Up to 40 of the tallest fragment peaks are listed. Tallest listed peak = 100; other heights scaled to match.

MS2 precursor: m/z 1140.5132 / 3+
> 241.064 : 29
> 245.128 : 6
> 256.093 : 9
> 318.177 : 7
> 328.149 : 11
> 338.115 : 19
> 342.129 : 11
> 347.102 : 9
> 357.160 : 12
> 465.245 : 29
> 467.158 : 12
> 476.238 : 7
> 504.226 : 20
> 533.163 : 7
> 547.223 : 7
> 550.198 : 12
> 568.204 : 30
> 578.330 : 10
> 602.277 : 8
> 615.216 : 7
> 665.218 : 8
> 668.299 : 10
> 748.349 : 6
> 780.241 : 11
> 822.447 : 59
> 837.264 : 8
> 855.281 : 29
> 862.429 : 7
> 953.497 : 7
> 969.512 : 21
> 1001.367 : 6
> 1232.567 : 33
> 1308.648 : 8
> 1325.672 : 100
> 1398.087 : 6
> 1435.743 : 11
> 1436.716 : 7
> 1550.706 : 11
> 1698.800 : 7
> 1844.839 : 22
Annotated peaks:
- y6, 668.299
- y12, 1232.567
- y16, 1550.706
- y18, 1844.839
- b3, 347.102
- b5, 533.163
Ranked matches:
1) GC[Carbamidomethyl]EADITPEDLFNIFFGGGFPSGSVHSFSN[Deamidated]GR [uncertain]
Measured neutral mass: 3418.518 Da

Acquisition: The sample was obtained from Homo sapiens. The sample: strain: HBLAK; material: cultured cells; genotype: empty vector control; health: benign urothelial; medium: CnT-Prime epithelial culture medium. The enzyme used for digestion was trypsin. Run on Q Exactive, fragmented with HCD.